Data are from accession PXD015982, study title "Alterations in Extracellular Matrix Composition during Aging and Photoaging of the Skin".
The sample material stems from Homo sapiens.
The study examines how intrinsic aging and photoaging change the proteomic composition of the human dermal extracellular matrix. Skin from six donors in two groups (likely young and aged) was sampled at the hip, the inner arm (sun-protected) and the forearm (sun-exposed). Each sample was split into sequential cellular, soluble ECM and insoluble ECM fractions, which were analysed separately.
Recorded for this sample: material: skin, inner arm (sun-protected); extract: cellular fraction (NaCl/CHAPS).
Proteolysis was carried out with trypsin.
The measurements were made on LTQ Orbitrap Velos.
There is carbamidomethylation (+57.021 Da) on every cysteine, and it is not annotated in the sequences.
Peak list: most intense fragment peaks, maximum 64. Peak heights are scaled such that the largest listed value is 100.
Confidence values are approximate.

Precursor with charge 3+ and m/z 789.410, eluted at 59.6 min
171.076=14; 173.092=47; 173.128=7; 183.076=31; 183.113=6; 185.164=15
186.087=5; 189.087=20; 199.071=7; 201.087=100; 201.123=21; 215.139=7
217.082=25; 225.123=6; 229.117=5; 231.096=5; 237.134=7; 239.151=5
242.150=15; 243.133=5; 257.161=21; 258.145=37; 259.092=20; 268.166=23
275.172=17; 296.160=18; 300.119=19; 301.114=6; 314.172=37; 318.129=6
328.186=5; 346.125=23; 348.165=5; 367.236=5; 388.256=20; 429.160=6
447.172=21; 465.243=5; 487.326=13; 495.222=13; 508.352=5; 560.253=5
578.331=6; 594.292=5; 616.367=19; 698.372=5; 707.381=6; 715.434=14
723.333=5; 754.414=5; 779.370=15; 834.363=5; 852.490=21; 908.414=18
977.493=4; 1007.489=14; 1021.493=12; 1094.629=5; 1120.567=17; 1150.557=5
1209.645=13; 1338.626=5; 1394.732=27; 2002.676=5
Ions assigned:
- y2, 275.172
- y3, 388.256
- y4, 487.326
- y5, 616.367
- y6, 715.434
- y7, 852.490
- y9, 1094.629
- y10, 1209.645
- y12, 1394.732
- y13^2, 754.414
- y17^2, 977.493
- b2, 201.087
- b3, 314.172
- y2-18, 257.161
- y2-17, 258.145
- b2-18, 183.076
- b3-18, 296.160
- a2, 173.092
- TS-18 internal, 171.076
- VT-28 internal, 173.128
- VT-18 internal, 183.113
- GQ internal, 186.087
- TS internal, 189.087
- SE-18 internal, 199.071
- VT internal, 201.123
- EL-28 internal, 215.139
- SE internal, 217.082
- EL-18 internal, 225.123
- DL internal, 229.117
- EE-28 internal, 231.096
- HV internal, 237.134
- LQ internal, 242.150
- EL internal, 243.133
- EE internal, 259.092
- TSE-18 internal, 300.119
- GQD internal, 301.114
- TSE internal, 318.129
- VEV internal, 328.186
- SEE internal, 346.125
- TSEE internal, 447.172
- HVEV internal, 465.243
- DLEH internal, 495.222
Possible identities:
1. EAIVTSEELGQDLEHVEVLQK, probability 99%
Mods: none
Calculated mass: 2365.2013 Da
Explained intensity: 79%
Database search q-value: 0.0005
From protein: Spectrin alpha chain, non-erythrocytic 1 (SPTAN1, Q13813)
Residues: 169-189
Taxon: Homo sapiens